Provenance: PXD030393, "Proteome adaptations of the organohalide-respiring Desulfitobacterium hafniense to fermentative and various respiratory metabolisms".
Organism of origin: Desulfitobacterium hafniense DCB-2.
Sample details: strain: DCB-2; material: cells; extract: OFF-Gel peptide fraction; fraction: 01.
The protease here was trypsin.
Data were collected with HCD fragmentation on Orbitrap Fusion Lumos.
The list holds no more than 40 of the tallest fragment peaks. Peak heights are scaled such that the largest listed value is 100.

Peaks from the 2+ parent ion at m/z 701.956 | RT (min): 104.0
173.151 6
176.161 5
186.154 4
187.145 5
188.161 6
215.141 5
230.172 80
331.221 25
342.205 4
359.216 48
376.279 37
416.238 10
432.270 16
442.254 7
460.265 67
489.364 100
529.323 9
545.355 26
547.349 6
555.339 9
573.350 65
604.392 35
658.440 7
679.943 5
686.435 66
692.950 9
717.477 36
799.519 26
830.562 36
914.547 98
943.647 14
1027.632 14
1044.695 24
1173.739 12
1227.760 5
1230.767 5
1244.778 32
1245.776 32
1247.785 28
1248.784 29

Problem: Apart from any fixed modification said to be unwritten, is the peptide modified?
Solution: Yes, report a TMT 6/10/11-plex tag on the N-terminus and a TMT 6/10/11-plex tag on K8.

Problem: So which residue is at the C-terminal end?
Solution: K, lysine.

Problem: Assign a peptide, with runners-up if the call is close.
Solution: [+229.1629]-ETILLDLK[+229.1629], 0.99

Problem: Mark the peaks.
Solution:
489.364: y2
914.547: b6
230.172: tag ion
460.265: b2
686.435: b4
573.350: b3
359.216: b1
376.279: y1
830.562: y5
717.477: y4
604.392: y3
799.519: b5
545.355: a3
331.221: a1
1044.695: y7
432.270: a2
943.647: y6
1027.632: b7
692.950: p-H2O 2+
555.339: b3-H2O
658.440: a4
442.254: b2-H2O
187.145: internal TI-CO
215.141: internal TI
342.205: internal LLD

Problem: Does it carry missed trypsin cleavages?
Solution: None were missed.

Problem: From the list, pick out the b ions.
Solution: b1, b2, b3, b4, b5, b6 and b7.

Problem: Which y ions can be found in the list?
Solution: y1, y2, y3, y4, y5, y6 and y7.